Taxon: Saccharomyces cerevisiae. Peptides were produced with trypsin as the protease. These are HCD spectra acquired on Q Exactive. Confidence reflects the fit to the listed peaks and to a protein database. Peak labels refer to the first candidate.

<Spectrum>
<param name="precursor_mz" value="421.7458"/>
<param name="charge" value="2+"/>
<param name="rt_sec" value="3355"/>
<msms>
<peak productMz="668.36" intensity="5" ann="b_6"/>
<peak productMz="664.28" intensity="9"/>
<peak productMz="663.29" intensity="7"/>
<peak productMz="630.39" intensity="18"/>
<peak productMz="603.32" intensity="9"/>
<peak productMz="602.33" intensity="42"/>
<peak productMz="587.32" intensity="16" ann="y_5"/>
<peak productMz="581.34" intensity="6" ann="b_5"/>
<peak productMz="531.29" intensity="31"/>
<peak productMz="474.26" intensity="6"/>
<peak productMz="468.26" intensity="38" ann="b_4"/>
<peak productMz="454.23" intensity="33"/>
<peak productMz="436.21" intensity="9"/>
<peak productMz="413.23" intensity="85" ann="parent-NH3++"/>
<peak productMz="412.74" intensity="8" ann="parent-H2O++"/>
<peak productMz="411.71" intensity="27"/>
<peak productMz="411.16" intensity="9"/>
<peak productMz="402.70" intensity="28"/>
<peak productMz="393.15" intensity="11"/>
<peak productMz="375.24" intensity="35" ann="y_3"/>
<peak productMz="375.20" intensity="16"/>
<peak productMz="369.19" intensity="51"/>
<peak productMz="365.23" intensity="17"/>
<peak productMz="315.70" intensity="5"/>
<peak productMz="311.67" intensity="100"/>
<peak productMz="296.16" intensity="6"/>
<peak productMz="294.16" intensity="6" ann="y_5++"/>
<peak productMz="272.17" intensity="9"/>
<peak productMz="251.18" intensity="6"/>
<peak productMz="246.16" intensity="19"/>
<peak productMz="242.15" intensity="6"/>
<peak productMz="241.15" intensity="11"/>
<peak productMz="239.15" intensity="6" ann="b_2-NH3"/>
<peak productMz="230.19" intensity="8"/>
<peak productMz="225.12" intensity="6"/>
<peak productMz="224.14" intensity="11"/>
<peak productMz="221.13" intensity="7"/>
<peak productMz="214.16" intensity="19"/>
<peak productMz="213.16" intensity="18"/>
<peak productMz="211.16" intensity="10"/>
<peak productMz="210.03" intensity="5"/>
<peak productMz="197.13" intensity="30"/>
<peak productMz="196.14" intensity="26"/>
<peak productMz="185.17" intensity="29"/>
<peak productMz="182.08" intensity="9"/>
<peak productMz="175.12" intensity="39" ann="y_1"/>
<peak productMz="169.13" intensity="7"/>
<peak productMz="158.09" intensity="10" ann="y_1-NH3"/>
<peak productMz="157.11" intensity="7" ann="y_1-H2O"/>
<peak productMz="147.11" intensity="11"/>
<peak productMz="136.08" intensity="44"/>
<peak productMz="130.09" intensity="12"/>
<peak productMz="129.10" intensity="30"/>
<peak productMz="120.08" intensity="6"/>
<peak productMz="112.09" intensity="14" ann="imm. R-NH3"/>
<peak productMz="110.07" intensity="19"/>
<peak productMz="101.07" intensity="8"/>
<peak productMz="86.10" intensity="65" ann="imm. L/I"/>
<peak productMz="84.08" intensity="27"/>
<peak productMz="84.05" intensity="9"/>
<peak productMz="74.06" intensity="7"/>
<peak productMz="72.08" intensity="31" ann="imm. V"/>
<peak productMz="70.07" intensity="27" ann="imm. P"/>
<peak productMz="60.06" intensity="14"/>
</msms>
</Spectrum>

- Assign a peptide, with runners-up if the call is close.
  RVPDLSR
Match confidence: 95%

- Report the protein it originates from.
  Meiotic sister-chromatid recombination protein 3 (MSC3, Q05812), residues 11 to 17.

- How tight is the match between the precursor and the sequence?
  Error +0.1 ppm vs. calculated m/z 421.7458.